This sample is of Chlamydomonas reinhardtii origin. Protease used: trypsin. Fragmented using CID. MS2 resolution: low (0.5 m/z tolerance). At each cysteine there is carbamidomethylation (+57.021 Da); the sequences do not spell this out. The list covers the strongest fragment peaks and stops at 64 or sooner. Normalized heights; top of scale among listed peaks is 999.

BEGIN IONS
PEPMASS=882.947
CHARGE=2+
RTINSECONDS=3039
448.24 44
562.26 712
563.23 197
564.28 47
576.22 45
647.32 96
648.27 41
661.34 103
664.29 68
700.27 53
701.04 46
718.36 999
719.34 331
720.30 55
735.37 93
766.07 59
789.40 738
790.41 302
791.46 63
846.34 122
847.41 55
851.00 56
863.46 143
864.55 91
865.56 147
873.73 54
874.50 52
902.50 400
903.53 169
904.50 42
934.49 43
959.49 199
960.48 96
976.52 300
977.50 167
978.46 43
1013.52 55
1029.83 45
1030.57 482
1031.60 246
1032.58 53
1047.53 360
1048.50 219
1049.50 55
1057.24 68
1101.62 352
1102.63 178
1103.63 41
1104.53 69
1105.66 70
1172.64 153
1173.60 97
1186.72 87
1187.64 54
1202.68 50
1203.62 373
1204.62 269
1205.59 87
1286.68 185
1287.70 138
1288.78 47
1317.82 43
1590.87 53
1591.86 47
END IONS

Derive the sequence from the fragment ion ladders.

The precursor's neutral mass is 1763.879 Da, given m/z 882.947 and charge 2+.

y series | from C-terminus | start H2O + H+ (19.018):
y 448.24: +429.22 = unidentified residues
y 562.26: +114.02 = N
y 661.34: +99.08 = V
y 718.36: +57.02 = G
y 789.40: +71.04 = A
y 902.50: +113.10 = L/I
y 1030.57: +128.07 = K/Q
y 1101.62: +71.05 = A
y 1172.64: +71.02 = A
y 1286.68: +114.04 = N
Mass difference, last y ion to MH+: 478.21 = unidentified residues

b series, N-terminal end first, starting from the mass of a proton (1.007):
b 664.29: +663.28 = unidentified residues
b 735.37: +71.08 = A
b 863.46: +128.09 = K/Q
b 976.52: +113.06 = L/I
b 1047.53: +71.01 = A
b 1104.53: +57.00 = G
b 1203.62: +99.09 = V
b 1317.82: +114.20 = N
b 1590.87: +273.05 = a gap that could be C(+57.02) + L/I, or S + W
Mass difference, last b ion to MH+ minus H2O: 156.01 = R

That gives <478.21>NAA(K/Q)LAGVN<273.05>R; these steps do not settle the rest. I and L are not distinguished.

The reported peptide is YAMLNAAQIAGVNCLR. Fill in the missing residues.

The gap of 478.21 is YAML, calculated 478.225.
The gap of 273.05 is C(cam)L, calculated 273.115.
Peptide mass: 1763.881 Da (calculated).

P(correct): 99%
Peak annotations:
- y(3), 448.24
- y(4), 562.26
- y(4) 13C, 563.23
- b(5)-NH3, 576.22
- b(6)-NH3, 647.32
- b(6)-NH3 13C, 648.27
- y(5), 661.34
- b(6), 664.29
- y(6), 718.36
- y(6) 13C, 719.34
- b(7), 735.37
- y(14)++, 766.07
- y(7), 789.40
- y(7) 13C, 790.41
- b(8)-NH3, 846.34
- b(8)-NH3 13C, 847.41
- b(8), 863.46
- b(8) 13C, 864.55
- y(8), 902.50
- y(8) 13C, 903.53
- b(9)-NH3, 959.49
- b(9)-NH3 13C, 960.48
- b(9), 976.52
- b(9) 13C, 977.50
- y(9)-NH3, 1013.52
- y(9), 1030.57
- y(9) 13C, 1031.60
- b(10), 1047.53
- b(10) 13C, 1048.50
- y(10), 1101.62
- y(10) 13C, 1102.63
- b(11), 1104.53
- y(11), 1172.64
- y(11) 13C, 1173.60
- b(12), 1203.62
- b(12) 13C, 1204.62
- y(12), 1286.68
- y(12) 13C, 1287.70
- b(13), 1317.82
- b(15), 1590.87
- b(15) 13C, 1591.86